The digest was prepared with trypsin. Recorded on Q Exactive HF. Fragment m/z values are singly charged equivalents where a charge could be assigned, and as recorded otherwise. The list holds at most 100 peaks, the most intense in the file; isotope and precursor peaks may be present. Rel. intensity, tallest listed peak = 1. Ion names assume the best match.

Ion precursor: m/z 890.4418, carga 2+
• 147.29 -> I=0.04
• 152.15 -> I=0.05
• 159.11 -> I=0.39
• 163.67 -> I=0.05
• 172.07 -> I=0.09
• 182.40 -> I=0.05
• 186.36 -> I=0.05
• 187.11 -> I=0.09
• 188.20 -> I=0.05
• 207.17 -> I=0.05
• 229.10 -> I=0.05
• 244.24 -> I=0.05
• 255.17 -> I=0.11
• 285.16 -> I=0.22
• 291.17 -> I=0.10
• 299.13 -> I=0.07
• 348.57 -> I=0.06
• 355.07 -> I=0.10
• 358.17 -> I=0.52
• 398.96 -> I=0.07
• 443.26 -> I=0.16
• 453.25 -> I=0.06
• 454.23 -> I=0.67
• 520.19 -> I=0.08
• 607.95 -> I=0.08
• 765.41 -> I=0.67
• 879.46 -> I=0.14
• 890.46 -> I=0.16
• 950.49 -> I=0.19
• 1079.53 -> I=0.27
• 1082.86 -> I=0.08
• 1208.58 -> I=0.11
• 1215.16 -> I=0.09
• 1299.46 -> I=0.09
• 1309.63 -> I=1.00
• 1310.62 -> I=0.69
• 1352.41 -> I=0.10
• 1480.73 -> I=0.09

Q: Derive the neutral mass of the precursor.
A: From (m/z − 1.00728) × 2 we get 1778.869 Da.

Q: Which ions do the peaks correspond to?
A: 159.11 -> a2; 172.07 -> internal NG; 187.11 -> b2; 285.16 -> internal NGI; 291.17 -> y3; 358.17 -> b4; 453.25 -> b5-H2O; 454.23 -> y4; 765.41 -> y7; 879.46 -> y8; 950.49 -> y9; 1079.53 -> y10; 1208.58 -> y11; 1309.63 -> y12

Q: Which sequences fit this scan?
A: SVNGITEEANPTIYSGK
Confidence: 99%

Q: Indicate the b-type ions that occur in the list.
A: b2 and b4.

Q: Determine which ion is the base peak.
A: The annotation at m/z 1309.63 is y12, which stands for the last 12 residues (TEEANPTIYSGK), charge 1+.

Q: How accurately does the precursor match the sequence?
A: Taking 890.4416 as the calculated m/z, the error equals +0.2 ppm.

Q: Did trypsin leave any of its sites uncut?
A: No, none.